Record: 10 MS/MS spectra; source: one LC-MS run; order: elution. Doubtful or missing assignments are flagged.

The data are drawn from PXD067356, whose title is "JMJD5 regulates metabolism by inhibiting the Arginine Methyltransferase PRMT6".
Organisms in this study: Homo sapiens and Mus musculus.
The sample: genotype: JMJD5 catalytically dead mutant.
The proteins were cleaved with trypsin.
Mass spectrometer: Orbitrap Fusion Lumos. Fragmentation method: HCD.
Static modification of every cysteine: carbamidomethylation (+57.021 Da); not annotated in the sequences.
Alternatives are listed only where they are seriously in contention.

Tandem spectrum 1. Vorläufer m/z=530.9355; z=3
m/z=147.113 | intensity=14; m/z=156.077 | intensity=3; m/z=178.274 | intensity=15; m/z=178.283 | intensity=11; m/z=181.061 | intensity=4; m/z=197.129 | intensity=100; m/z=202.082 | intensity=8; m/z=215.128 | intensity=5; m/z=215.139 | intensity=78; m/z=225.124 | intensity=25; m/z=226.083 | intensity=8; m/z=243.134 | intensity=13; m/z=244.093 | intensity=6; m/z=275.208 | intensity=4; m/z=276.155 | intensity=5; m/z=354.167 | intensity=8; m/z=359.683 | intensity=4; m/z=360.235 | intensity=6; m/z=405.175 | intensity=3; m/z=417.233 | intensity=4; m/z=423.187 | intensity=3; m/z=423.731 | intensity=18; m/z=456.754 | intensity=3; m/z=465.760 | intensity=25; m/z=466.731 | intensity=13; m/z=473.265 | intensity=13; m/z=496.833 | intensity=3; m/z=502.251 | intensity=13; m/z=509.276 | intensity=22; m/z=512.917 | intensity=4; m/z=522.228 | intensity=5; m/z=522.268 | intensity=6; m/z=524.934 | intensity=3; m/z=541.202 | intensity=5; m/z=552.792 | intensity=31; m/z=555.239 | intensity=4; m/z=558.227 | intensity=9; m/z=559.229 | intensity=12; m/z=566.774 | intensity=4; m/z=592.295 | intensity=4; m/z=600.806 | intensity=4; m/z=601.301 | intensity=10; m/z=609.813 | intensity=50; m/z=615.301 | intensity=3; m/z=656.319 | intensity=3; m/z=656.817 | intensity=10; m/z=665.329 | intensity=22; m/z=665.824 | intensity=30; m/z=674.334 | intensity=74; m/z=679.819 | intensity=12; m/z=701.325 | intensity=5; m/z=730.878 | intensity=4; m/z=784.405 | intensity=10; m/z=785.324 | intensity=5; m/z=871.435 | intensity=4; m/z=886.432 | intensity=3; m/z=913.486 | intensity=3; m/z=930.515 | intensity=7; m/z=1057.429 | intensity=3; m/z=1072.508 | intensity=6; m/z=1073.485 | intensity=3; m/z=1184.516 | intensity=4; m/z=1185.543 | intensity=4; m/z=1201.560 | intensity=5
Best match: EIENSSPNRNSSKK isolated at M+1
P(correct): 99%
Calculated mass: 1588.7805 Da
Assigned peaks: a2 215.14 | y12²⁺ 674.33 | y11²⁺ 609.81 | y10²⁺ 552.79 | y12-NH3²⁺ 665.82 | b2-H2O 225.12 | y8²⁺ 465.76 | y12-H2O²⁺ 665.33 | y9²⁺ 509.28 | y1 147.11 | b2 243.13 | y11-NH3²⁺ 601.30 | internal EN-H2O 226.08 | internal NS 202.08 | b3-H2O 354.17 | y8 930.52 | internal EN 244.09 | y2 275.21 | y11-H2O²⁺ 600.81 | b5-H2O 555.24 | y7²⁺ 417.23 | y13²⁺ 730.88 | y8-NH3 913.49 | y8-H2O²⁺ 456.75

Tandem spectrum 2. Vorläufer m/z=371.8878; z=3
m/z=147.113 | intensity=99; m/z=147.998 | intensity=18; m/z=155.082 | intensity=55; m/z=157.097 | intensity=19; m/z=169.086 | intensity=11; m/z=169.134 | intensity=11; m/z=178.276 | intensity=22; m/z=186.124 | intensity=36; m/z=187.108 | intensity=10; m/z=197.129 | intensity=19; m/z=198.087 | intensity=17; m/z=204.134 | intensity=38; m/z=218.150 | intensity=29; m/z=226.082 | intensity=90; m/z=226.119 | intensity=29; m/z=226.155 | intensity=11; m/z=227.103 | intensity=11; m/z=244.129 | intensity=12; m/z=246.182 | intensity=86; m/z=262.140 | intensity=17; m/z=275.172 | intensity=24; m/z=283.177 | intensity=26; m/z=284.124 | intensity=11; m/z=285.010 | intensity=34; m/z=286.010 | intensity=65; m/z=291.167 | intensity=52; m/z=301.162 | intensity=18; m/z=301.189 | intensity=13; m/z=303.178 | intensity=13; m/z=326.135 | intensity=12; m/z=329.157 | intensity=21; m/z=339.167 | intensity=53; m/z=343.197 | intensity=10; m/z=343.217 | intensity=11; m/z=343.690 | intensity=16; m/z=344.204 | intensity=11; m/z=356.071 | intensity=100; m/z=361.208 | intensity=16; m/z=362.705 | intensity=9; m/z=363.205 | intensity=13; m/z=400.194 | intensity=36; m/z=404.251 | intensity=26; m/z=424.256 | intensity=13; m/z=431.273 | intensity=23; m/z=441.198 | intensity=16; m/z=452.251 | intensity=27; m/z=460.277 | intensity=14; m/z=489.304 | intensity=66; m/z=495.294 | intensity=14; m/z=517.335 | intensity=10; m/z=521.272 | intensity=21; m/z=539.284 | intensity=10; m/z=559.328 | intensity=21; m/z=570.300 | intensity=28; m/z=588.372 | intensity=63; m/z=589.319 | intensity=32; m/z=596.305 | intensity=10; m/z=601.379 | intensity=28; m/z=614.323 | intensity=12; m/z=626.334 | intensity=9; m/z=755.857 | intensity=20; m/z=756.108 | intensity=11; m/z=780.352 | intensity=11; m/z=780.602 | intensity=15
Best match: unidentified

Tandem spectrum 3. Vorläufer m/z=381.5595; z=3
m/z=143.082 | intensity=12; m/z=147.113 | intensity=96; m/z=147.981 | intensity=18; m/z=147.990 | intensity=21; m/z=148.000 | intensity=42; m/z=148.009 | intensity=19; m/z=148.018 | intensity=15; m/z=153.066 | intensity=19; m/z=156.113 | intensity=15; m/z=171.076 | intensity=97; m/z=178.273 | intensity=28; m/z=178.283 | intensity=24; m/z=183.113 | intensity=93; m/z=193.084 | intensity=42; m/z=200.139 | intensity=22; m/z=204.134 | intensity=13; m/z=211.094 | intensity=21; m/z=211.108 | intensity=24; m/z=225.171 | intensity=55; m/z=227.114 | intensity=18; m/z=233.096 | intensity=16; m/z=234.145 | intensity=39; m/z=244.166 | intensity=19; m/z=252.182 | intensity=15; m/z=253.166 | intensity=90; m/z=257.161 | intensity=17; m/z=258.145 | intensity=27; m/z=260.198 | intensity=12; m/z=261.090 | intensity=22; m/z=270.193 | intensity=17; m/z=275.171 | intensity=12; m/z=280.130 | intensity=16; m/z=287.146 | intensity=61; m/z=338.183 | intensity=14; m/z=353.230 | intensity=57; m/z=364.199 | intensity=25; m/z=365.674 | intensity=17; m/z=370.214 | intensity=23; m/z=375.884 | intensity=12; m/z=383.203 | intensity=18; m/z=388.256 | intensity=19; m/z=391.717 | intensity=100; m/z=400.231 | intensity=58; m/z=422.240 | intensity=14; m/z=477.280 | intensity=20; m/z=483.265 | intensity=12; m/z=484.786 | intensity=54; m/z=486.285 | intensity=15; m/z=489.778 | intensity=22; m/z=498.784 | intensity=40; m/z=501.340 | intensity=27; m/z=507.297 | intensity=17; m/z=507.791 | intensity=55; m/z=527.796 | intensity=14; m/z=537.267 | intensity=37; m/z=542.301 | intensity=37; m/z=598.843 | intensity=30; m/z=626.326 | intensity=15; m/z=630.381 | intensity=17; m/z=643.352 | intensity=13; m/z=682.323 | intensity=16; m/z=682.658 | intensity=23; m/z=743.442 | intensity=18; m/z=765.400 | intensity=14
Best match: [+43.0058]-SRLPERITK
P(correct): 60%
Assigned peaks: b6²⁺ 391.72 | y1 147.11 | b2 287.15 | b3 400.23 | b8²⁺ 498.78 | b8-H2O²⁺ 489.78 | b3-NH3 383.20 | y6 743.44 | b5 626.33 | b6-NH3 765.40 | parent-NH3³⁺ 375.88

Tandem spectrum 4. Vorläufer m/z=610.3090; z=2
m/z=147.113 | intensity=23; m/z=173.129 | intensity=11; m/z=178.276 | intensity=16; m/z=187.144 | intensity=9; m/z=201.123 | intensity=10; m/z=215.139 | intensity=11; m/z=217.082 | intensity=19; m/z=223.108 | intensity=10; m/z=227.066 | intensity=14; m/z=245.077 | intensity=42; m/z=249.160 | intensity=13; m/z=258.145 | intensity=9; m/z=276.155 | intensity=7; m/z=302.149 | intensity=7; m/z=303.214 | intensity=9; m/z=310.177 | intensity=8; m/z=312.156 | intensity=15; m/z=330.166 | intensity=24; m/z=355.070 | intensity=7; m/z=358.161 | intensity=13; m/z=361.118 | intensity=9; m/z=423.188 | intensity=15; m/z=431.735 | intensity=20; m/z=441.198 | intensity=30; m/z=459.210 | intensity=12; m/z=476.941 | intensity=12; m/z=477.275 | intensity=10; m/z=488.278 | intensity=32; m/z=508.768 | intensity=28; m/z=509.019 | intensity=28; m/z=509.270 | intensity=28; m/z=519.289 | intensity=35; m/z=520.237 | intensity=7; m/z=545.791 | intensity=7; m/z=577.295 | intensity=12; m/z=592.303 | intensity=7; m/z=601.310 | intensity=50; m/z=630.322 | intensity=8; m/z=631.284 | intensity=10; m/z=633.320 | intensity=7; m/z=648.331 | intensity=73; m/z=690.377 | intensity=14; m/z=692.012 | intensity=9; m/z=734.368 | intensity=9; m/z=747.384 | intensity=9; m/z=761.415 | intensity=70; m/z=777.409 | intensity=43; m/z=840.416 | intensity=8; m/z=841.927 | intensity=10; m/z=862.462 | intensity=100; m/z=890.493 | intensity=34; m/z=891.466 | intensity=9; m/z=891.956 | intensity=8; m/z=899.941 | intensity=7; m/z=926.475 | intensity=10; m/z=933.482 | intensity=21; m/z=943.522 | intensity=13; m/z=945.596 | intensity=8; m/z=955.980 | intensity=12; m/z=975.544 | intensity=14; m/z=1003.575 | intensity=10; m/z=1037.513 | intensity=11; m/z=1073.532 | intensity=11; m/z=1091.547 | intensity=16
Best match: EDITLESERK
P(correct): 99%
Calculated mass: 1218.6092 Da | Mass error: -4.7 ppm
Assigned peaks: y7 862.46 | y5 648.33 | y6 761.42 | parent-H2O²⁺ 601.31 | b2 245.08 | y4 519.29 | y8²⁺ 488.28 | b4-H2O 441.20 | a3 330.17 | y1 147.11 | y7²⁺ 431.74 | a2 217.08 | y8 975.54 | b2-H2O 227.07 | b3 358.16 | b4 459.21 | internal IT 215.14 | y2 303.21 | internal IT-CO 187.14 | y5-H2O 630.32 | y9²⁺ 545.79

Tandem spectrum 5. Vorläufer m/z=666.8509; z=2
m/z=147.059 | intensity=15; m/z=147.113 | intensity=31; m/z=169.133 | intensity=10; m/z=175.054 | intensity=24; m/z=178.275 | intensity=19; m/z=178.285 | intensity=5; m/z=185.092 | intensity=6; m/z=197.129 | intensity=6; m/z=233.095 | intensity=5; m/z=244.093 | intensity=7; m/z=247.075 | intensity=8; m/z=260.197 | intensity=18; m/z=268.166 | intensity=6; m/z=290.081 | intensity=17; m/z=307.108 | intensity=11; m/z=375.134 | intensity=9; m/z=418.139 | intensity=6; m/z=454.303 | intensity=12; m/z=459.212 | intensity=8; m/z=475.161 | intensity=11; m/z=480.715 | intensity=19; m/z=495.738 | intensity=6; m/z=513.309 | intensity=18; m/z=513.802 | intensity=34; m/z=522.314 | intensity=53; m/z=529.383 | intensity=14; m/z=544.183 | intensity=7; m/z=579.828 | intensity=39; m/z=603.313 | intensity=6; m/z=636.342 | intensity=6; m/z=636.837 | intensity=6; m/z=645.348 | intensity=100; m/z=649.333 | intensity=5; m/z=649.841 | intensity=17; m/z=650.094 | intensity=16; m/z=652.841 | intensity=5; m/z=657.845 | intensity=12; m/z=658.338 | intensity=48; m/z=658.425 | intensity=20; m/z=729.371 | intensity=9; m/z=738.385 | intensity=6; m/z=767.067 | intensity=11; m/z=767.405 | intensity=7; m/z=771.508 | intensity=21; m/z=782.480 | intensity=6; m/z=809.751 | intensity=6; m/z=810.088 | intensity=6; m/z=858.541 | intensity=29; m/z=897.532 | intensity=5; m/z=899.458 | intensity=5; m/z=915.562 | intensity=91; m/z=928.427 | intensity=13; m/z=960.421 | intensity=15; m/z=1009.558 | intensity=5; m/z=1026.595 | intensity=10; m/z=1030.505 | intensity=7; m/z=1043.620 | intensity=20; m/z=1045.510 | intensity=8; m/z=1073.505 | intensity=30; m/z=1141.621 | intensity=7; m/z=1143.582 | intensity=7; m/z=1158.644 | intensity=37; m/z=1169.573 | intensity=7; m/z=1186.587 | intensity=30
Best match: [+43.0058]-MDQGSIERILK
P(correct): 90%
Calculated mass: 1331.6867 Da | Mass error: +0.4 ppm
Assigned peaks: y8 915.56 | y9²⁺ 522.31 | parent-NH3²⁺ 658.34 | y10²⁺ 579.83 | y10 1158.64 | y9-NH3²⁺ 513.80 | y1 147.11 | b9 1073.51 | b10 1186.59 | y7 858.54 | b1 175.05 | y6 771.51 | y5 658.43 | y9 1043.62 | b8²⁺ 480.72 | y2 260.20 | y9-H2O²⁺ 513.31 | b2 290.08 | a1 147.06 | b8 960.42 | y4 529.38 | parent-H2O²⁺ 657.85 | b4 475.16 | y9-NH3 1026.60 | a9 1045.51 | internal DQ 244.09 | b5-H2O 544.18 | b10-NH3 1169.57 | y10-NH3 1141.62 | b3 418.14

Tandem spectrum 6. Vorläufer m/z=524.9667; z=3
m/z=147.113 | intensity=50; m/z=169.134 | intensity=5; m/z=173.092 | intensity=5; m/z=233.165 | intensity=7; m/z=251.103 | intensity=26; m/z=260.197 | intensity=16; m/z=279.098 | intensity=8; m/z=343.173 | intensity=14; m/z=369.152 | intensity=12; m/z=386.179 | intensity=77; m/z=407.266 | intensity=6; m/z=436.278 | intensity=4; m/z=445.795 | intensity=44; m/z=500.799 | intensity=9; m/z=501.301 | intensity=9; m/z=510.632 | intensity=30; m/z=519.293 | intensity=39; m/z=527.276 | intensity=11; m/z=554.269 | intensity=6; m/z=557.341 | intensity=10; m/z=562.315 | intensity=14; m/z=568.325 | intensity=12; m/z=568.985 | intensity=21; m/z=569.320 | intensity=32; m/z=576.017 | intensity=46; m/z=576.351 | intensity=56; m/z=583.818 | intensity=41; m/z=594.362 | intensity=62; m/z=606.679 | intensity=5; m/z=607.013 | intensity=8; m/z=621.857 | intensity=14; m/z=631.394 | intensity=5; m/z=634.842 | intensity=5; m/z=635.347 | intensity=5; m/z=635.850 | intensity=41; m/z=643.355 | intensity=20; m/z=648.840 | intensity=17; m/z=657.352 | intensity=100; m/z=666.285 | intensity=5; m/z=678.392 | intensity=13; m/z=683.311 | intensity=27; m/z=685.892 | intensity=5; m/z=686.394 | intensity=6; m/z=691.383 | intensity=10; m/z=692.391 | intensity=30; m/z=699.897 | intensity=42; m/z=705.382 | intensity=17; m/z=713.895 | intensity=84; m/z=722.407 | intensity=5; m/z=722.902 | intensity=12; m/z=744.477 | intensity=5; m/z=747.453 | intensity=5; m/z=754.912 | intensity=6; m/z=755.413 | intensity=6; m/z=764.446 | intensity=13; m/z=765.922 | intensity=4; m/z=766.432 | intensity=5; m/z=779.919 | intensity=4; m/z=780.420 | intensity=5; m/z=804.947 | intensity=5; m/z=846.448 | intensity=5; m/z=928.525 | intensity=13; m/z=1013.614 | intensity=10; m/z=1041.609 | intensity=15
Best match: [+43.0058]-RADPAELRTIFLK
P(correct): 85%
Calculated mass: 1571.8784 Da | Mass error: -0.1 ppm
Assigned peaks: b11²⁺ 657.35 | b12²⁺ 713.90 | b3 386.18 | y10²⁺ 594.36 | y1 147.11 | y7²⁺ 445.80 | b10²⁺ 583.82 | parent-NH3³⁺ 519.29 | b6 683.31 | b12-NH3²⁺ 705.38 | b11-NH3²⁺ 648.84 | y2 260.20 | y12-H2O²⁺ 678.39 | b3-NH3 369.15 | b9²⁺ 527.28 | b5 554.27 | y3 407.27 | b6-NH3 666.29

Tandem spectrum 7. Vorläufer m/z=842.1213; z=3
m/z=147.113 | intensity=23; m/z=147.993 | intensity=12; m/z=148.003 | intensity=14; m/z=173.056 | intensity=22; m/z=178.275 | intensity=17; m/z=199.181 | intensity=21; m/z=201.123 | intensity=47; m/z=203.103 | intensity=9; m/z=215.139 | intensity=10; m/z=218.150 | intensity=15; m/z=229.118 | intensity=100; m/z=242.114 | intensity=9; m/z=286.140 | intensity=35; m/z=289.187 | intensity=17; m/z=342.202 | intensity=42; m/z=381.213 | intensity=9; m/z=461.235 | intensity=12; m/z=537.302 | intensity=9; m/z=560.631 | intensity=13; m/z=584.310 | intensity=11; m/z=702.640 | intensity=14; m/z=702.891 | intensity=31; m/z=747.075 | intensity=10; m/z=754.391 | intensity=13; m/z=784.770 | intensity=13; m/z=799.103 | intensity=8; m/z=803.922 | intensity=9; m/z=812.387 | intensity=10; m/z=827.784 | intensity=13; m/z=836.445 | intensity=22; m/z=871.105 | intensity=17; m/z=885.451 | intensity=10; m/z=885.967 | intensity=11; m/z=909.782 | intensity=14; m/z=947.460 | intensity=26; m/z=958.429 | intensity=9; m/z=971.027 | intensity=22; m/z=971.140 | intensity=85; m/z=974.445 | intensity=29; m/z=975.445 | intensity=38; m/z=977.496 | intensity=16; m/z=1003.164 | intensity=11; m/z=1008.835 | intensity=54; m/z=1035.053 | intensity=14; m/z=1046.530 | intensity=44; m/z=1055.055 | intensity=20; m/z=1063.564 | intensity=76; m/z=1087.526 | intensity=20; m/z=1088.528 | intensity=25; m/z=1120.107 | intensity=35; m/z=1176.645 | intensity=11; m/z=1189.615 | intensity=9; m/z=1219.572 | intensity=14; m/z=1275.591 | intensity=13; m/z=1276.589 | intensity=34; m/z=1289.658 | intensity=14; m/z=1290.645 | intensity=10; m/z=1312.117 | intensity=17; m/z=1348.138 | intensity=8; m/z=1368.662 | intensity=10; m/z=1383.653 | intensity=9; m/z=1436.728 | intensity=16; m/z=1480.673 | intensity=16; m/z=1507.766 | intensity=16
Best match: [+43.0058]-ELLGQGLLLRSLQERNQEQEK
P(correct): 40%
Assigned peaks: y18²⁺ 1063.56 | b2 286.14 | y19²⁺ 1120.11 | y1 147.11 | b1 173.06 | y16²⁺ 971.03 | parent-NH3³⁺ 836.45 | y18-NH3²⁺ 1055.06 | y17²⁺ 1035.05 | y20³⁺ 784.77 | b5 584.31 | y14²⁺ 885.97 | y20²⁺ 1176.65 | y19³⁺ 747.08 | b20²⁺ 1189.62 | b3-H2O 381.21

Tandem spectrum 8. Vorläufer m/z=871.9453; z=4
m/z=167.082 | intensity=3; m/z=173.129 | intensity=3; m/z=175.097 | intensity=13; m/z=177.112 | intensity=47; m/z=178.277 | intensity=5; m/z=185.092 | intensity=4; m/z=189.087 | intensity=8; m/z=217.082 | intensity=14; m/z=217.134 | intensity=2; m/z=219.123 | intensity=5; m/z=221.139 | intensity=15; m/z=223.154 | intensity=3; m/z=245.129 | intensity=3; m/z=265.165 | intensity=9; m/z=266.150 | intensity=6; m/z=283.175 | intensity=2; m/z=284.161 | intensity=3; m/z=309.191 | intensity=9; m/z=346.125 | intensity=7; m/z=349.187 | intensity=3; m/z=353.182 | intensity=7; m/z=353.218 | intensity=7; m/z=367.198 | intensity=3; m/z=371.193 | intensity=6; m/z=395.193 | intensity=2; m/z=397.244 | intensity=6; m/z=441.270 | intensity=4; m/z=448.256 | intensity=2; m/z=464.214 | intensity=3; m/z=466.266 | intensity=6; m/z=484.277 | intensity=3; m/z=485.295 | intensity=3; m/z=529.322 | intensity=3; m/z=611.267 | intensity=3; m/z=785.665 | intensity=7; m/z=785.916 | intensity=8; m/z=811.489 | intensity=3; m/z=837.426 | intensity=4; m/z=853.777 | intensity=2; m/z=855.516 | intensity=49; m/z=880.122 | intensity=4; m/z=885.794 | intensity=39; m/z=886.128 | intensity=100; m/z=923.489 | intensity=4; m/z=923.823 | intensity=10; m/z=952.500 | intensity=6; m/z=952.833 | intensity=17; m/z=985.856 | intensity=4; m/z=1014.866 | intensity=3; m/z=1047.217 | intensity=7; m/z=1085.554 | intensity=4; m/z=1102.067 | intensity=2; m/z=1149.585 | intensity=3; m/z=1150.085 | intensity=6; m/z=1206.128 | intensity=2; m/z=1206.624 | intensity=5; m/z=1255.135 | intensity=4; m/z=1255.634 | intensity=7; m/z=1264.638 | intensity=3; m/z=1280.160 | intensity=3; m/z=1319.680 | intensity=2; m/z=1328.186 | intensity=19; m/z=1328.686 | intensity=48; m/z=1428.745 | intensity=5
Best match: SEEPSVSIPFLQTALLRSSGSLGHRPSQEMDK isolated at M+1
P(correct): 90%
Calculated mass: 3482.7464 Da
Assigned peaks: y24³⁺+i 886.13 | y24²⁺+i 1328.69 | y24³⁺ 885.79 | y24²⁺ 1328.19 | y26³⁺+i 952.83 | b2 217.08 | y25³⁺+i 923.82 | a2 189.09 | b3 346.13 | y21²⁺+i 1150.09 | y26³⁺ 952.50 | y22²⁺+i 1206.62 | y25³⁺ 923.49 | y20²⁺ 1085.55 | y21²⁺ 1149.59 | b6-H2O 611.27 | y24-NH3²⁺ 1319.68 | y22²⁺ 1206.13

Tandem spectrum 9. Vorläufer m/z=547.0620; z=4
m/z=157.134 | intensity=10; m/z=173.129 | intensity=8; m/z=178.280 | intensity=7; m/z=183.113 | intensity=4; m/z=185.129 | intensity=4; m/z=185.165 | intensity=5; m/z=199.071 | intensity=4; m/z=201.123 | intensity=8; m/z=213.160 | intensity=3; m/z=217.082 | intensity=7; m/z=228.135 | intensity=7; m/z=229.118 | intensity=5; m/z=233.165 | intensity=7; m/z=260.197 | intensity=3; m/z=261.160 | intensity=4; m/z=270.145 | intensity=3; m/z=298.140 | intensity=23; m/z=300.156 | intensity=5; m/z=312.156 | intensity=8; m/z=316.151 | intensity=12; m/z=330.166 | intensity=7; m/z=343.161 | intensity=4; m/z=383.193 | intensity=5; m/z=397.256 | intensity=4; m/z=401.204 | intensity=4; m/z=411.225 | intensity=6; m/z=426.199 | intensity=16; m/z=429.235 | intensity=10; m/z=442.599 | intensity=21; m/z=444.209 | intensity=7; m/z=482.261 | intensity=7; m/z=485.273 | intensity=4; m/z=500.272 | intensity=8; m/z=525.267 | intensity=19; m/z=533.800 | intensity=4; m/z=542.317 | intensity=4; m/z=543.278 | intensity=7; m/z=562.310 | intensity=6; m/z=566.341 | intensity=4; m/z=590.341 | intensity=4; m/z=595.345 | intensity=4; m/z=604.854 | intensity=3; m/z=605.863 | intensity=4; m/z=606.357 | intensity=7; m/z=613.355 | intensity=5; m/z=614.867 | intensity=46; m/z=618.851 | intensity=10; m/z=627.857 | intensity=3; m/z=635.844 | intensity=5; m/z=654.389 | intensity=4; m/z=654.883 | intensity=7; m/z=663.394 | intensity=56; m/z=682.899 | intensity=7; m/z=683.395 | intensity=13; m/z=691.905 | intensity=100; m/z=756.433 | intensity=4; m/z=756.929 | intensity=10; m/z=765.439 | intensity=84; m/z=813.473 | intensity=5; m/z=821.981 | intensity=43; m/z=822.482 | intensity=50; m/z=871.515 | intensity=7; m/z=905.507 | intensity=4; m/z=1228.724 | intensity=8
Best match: [+43.0058]-ALDTVLFGPPLLTRHNHLK
P(correct): 70%
Assigned peaks: y12²⁺ 691.91 | y13²⁺ 765.44 | y11²⁺ 663.39 | y14²⁺+i 822.48 | y10²⁺ 614.87 | y14²⁺ 821.98 | internal DTV-H2O 298.14 | y11³⁺ 442.60 | b5-H2O 525.27 | b4-H2O 426.20 | y12-NH3²⁺ 683.40 | internal DTV 316.15 | internal LDTV 429.24 | y13-NH3²⁺ 756.93 | internal LDT-H2O 312.16 | internal TV-CO 173.13 | y10 1228.72 | internal TV 201.12 | internal LF-CO 233.17 | y15²⁺ 871.52 | y11-NH3²⁺ 654.88 | internal LDT 330.17 | b5 543.28 | b2 228.14 | b4 444.21 | y12-H2O²⁺ 682.90 | internal DT 217.08 | y10-NH3²⁺ 606.36 | internal VL-CO 185.17 | y14-NH3²⁺ 813.47 | internal LD 229.12 | y13-H2O²⁺ 756.43 | internal DT-H2O 199.07 | y7 905.51 | internal TV-H2O 183.11 | y9²⁺ 566.34 | y11-H2O²⁺ 654.39 | y3 397.26 | internal LF 261.16 | b3 343.16 | y10-H2O²⁺ 605.86 | y2 260.20 | internal VL 213.16

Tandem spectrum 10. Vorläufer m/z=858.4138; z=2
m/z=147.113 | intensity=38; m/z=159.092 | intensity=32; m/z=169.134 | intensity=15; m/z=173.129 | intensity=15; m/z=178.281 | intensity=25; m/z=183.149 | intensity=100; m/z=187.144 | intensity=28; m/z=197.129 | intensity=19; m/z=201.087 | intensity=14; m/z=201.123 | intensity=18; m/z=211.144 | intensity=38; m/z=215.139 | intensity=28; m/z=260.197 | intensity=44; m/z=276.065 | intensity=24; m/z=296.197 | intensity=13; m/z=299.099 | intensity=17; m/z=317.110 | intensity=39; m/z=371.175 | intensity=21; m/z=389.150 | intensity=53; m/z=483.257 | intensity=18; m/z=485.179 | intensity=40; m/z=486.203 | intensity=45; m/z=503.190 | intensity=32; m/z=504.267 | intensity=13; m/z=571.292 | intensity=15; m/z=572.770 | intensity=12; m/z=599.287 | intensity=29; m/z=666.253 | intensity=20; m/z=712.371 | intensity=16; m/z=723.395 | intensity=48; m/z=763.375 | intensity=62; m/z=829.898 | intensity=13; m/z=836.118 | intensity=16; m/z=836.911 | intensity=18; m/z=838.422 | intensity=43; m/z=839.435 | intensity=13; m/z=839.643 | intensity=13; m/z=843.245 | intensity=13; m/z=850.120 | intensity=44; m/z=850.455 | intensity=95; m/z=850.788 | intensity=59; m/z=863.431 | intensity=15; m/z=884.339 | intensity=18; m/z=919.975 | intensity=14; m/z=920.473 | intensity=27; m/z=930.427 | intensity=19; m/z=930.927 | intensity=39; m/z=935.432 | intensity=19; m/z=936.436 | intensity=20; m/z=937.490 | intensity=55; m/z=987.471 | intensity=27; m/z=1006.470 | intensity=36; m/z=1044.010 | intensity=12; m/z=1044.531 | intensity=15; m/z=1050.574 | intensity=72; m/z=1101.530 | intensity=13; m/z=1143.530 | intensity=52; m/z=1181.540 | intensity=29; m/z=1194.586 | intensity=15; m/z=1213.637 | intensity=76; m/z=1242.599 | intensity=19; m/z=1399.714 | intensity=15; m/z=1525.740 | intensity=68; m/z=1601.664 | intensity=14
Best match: [+43.0058]-GDTWYLVDSRWFK
P(correct): 75%
Assigned peaks: y9 1213.64 | y8 1050.57 | y7 937.49 | y5 723.40 | y6 838.42 | b4-H2O 485.18 | b3 317.11 | y1 147.11 | b4 503.19 | W immonium 159.09 | b5 666.25 | b3-H2O 299.10 | y10 1399.71